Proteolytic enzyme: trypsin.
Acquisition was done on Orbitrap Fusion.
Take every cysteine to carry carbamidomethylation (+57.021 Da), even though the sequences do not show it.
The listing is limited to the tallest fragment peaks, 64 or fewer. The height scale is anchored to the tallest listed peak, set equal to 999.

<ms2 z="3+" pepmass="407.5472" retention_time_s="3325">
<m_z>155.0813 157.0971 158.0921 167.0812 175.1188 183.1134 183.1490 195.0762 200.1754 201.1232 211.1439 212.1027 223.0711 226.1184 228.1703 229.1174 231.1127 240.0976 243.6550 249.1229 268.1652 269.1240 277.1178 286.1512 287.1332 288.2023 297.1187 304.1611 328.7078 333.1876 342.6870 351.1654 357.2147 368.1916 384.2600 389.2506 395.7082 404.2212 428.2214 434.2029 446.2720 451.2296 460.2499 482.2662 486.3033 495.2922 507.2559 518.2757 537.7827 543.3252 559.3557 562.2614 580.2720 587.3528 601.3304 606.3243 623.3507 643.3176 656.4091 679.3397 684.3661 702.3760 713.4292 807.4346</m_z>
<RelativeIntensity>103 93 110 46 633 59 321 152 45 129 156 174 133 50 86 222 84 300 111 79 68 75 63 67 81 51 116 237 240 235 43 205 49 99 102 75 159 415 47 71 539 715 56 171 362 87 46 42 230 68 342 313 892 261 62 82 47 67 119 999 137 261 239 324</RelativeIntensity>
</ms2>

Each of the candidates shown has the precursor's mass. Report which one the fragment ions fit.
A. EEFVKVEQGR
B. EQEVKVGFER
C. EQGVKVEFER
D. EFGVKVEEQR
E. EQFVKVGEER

The peptide is EQGVKVEFER (C).

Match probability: 0.99
Peak assignments:
internal GV	157.10
y(1)-NH3+	158.09
y(1)+	175.12
internal VK-CO	200.18
internal VE-CO	201.12
y(3)++	226.12
internal VK	228.17
internal VE	229.12
b(2)-H2O+	240.10
internal EF-CO	249.12
internal EF	277.12
y(2)-H2O+	286.15
a(3)+	287.13
b(3)-H2O+	297.12
y(2)+	304.16
internal KVE	357.21
internal GVKV	384.26
y(6)-NH3++	395.71
y(6)++	404.22
y(3)-NH3+	434.20
y(3)+	451.23
y(8)++	482.27
y(9)-NH3++	537.78
y(4)-H2O+	562.26
y(4)+	580.27
b(6)-H2O+	623.35
y(5)+	679.34
y(6)+	807.43